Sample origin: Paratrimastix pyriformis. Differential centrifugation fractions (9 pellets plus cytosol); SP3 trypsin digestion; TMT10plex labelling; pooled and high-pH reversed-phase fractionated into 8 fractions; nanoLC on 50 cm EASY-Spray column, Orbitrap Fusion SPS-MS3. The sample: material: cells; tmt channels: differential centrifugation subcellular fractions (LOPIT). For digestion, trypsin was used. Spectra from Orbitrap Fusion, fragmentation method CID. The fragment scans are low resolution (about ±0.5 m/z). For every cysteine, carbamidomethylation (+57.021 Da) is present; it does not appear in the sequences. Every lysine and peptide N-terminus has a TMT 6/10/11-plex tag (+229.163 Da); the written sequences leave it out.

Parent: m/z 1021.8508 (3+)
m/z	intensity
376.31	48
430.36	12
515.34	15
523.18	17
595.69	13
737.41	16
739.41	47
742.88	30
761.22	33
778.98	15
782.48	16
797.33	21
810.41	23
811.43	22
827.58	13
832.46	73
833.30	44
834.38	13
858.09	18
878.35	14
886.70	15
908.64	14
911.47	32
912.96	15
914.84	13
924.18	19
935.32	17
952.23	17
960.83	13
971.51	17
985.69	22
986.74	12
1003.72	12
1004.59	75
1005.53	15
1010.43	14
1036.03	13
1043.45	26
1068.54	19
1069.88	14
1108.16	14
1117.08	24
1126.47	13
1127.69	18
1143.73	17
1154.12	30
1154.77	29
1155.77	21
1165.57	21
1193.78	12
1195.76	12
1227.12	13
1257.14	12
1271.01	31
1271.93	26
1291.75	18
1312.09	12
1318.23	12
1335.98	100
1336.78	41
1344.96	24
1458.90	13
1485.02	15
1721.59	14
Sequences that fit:
1) WVFVAPPEGSNAASMFTMTADTFK - 0.90
Modified residues: only the fixed ones
Chemical formula: C135[13C]8H213N29[15N]2O39S2
Intensity explained: 30%
Cleavages seen: 9 of 23
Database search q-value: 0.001
Source protein: Proteinase inhibitor I42 chagasin domain-containing protein (PAPYR_5231, A0ABQ8UJG0)
Location: 43-66
Species: Paratrimastix pyriformis
Neutral mass: 3062.531 Da
Order not shown by the fragments: W1-V2, F3-A5, P6-A12, A13-F16, T17-M18, D21-T22
Annotation: 376.31 y1, 515.34 b2, 523.18 y2, 739.41 y4, 742.88 b12(2+), 810.41 y5, 832.46 b5, 833.30 b5 isotope, 911.47 y6, 960.83 b16(2+), 1010.43 y17-18(2+), 1127.69 b19(2+), 1154.12 b20-18(2+), 1271.01 b22(2+)